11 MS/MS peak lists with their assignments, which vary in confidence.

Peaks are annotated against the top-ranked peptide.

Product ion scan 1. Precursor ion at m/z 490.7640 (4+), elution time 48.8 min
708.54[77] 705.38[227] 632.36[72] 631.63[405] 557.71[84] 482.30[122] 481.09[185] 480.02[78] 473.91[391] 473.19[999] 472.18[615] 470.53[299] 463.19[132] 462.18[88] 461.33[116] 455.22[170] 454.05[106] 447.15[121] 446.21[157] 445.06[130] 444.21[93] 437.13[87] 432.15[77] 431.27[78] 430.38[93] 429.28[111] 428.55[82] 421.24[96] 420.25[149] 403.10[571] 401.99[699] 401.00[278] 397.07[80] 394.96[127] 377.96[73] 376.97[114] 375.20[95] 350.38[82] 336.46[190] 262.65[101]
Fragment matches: y3 +SLR at 375.20, y4 +A at 446.21, y8^2 at 473.91, y11^2 +GDE[Methyl] at 631.63, y12^3 +F at 470.53, b6^2 at 350.38, b12^2 at 708.54, y4-NH3 at 429.28
Best hit: SLHTLFGDE[Methyl]LC[Carbamidomethyl]KVASLR
Conf.: 20%
Also possible: SLHTLFGD[Methyl]ELC[Carbamidomethyl]KVASLR (confidence 15%)

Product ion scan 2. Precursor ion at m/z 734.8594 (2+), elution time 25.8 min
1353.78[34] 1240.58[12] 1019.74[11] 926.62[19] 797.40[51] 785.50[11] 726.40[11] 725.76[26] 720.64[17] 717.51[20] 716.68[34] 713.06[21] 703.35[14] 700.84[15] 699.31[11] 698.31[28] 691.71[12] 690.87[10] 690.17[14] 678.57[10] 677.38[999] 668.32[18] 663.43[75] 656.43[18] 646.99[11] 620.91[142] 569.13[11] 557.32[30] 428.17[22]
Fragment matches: b6 at 698.31, b7 +V at 797.40, b11 at 1240.58, b11^2 at 620.91, b12 +I at 1353.78, b12^2 at 677.38, precursor-H2O^2 at 725.76, b6+i at 699.31
Best hit: SHC[Carbamidomethyl]IAEVEKDAIP
Conf.: 99%
Matched intensity: 76%
From protein: Albumin (ALB, P02769)
Peptide ends: one end was not made by the enzyme
Stretches of unproven order: S1-E6, E8-A11

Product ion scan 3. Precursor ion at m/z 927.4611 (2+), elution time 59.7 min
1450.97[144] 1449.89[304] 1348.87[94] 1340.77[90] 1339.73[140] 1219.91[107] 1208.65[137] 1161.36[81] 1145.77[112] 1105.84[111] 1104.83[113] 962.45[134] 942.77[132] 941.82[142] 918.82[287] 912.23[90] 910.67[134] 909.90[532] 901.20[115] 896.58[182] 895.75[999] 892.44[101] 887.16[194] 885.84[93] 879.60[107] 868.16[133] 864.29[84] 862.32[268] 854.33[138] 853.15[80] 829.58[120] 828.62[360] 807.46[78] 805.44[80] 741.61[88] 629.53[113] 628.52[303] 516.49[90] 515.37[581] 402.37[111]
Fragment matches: y3 +NRL at 402.37, y4 +L at 515.37, y5 +I at 628.52, y6 +L at 741.61, y7 +S at 828.62, y8 +L at 941.82, y9 +Y at 1104.83, y10 +D at 1219.91, y11 +E at 1348.87, y12 +T at 1449.89, y13^2 +C[Carbamidomethyl] at 805.44, y14^2 +P at 854.33, b11 at 1339.73, b10-H2O at 1208.65, precursor-H2O^2 at 918.82, y4+i at 516.49, y5+i at 629.53, y7+i at 829.58, b11+i at 1340.77, y12+i at 1450.97
Best hit: M[Oxidation]PC[Carbamidomethyl]TEDYLSLILNRL
Conf.: 90%
Also possible: MP[Oxidation]C[Carbamidomethyl]TEDYLSLILNRL (confidence 5%)
Matched intensity: 49%
From protein: Albumin (ALB, P02769)
Peptide ends: one end was not made by the enzyme
Stretches of unproven order: N13-L15

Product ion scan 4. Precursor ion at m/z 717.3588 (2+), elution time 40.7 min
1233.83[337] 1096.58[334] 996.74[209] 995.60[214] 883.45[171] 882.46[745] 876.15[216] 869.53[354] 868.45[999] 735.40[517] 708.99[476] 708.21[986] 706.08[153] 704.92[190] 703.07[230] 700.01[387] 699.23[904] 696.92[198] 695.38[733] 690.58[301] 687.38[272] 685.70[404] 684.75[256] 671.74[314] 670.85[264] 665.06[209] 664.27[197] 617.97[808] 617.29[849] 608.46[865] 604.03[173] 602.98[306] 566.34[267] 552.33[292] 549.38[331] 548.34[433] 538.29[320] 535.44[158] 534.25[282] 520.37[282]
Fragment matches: -
Best hit: no confident match

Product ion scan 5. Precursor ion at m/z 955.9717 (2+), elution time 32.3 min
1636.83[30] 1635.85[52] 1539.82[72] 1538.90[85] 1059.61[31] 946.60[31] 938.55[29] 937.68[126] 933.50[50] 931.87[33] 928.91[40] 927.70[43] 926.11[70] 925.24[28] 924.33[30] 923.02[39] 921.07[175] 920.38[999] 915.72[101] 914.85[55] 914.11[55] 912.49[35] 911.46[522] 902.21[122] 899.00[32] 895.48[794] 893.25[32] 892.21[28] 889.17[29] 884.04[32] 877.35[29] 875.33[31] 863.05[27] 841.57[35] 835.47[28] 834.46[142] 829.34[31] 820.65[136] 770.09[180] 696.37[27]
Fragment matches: y7 at 834.46, y8 +V at 933.50, y13 at 1538.90, y13^2 at 770.09, y14^2 +T at 820.65, b15 at 1635.85, y8-H2O at 915.72, b7-H2O at 696.37, b10-H2O at 1059.61, y7+i at 835.47, y13+i at 1539.82, b15+i at 1636.83
Best hit: SALTPDETYVPKAFDEK
Conf.: 90%
Matched intensity: 21%
From protein: Albumin (ALB, P02769)
Peptide ends: one end was not made by the enzyme
Stretches of unproven order: S1-L3, P5-Y9, P11-D15, E16-K17

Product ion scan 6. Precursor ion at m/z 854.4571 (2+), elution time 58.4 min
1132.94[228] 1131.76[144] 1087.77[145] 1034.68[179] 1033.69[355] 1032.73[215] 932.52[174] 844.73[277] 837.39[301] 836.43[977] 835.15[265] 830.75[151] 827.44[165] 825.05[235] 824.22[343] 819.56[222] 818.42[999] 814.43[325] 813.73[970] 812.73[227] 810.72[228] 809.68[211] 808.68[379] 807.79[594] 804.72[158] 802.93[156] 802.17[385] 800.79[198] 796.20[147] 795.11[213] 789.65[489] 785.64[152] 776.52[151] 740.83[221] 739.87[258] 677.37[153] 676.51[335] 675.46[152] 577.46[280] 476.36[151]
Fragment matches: -
Best hit: no reliable match

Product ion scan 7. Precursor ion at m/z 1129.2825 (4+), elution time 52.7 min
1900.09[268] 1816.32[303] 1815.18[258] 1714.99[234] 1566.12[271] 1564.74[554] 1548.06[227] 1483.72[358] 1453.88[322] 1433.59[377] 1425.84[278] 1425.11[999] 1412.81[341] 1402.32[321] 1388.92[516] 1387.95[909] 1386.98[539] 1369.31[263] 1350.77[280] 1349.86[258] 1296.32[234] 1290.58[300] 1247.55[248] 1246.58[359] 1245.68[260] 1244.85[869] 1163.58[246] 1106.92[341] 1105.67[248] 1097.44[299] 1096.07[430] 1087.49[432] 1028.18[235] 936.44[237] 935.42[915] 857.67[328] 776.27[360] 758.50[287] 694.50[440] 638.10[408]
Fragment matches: y24^2 at 1349.86, b13 at 1483.72, b22^2 at 1244.85, y12-H2O at 1350.77
Best hit: QASEYLTSMSAQWETTGNQAM[Oxidation]RQVDSLNEVSNKYATTVEK selected as M+2
Conf.: 40%
Also possible: QASEYLTSM[Oxidation]SAQWETTGNQAMRQVDSLNEVSNKYATTVEK selected as M+2 (confidence 15%)

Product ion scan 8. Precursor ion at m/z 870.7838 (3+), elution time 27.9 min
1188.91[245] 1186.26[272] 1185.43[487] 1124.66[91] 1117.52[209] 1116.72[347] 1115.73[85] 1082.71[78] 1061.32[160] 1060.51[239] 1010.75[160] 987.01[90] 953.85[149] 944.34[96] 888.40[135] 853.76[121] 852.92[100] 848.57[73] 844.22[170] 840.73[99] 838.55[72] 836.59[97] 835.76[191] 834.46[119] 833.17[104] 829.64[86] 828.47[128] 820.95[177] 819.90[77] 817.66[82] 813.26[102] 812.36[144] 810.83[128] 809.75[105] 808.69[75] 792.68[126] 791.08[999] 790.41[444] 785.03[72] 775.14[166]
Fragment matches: y14^2 at 888.40, y16^2 +DE at 1010.75, y18^2 +LV at 1116.72, y19^2 +H at 1185.43, y19^3 at 790.41, b14-H2O^2 at 819.90
Best hit: LKHLVDEPQNLIKQNC[Propionamide]DQFEK
Conf.: 35%

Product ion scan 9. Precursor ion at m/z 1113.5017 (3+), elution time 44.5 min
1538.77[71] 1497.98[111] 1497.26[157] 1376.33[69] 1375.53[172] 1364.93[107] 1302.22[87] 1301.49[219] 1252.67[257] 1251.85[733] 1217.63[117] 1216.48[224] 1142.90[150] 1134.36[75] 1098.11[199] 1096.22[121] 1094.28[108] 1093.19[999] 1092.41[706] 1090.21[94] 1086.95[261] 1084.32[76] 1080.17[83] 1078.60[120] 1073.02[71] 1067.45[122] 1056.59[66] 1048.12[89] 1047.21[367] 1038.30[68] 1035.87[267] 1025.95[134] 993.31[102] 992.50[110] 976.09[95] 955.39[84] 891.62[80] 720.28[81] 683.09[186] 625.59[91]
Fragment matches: -
Best hit: no reliable match

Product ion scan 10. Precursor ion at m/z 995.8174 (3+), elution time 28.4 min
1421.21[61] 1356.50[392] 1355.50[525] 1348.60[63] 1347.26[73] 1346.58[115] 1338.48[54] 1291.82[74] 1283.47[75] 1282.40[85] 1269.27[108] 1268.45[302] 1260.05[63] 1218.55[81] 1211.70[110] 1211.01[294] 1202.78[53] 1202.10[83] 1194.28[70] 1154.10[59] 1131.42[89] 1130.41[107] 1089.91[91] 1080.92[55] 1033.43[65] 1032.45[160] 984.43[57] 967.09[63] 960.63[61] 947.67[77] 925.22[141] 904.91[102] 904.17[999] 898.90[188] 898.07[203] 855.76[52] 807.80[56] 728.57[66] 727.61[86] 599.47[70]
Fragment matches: y5 at 599.47, y6 +K at 727.61, y15^2 at 925.22, y21^2 at 1268.45, b18^2 at 1130.41, b19^2 +K at 1194.28, y22^3 or b22^3 at 904.17, y22^2 or b22^2 at 1355.50
Best hit: YIC[Propionamide]ENQDSISSKLKEC[Carbamidomethyl]C[Carbamidomethyl]EKPLLEK
Conf.: 35%

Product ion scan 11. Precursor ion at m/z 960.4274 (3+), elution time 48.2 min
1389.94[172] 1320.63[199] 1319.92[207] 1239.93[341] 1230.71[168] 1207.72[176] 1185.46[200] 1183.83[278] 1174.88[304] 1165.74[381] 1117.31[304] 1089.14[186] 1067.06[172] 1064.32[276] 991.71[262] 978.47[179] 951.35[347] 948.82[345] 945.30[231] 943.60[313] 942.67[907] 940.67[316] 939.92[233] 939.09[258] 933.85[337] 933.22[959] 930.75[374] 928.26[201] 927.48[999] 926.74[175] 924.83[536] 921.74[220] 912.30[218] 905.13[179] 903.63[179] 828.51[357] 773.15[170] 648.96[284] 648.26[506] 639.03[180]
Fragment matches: y7 at 828.51, y8 +Y at 991.71, y18^2 at 1117.31, y19^2 +P at 1165.74, b10^2 at 648.26, b15^2 at 945.30, b20^2 at 1239.93, b20-H2O^2 at 1230.71
Best hit: C[Carbamidomethyl]C[Carbamidomethyl]TKPESERM[Oxidation]PC[Trioxidation]TEDYLSLILNR
Conf.: 35%

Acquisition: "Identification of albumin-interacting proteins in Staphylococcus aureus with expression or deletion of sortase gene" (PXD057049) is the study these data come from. Organism(s): Staphylococcus aureus. The sample: genotype: wild type; treatment: albumin bait; extract: albumin pull-down. Cleaved with trypsin. How were the spectra acquired? On LTQ Orbitrap Elite, using CID. Fragment tolerance: 0.5 m/z.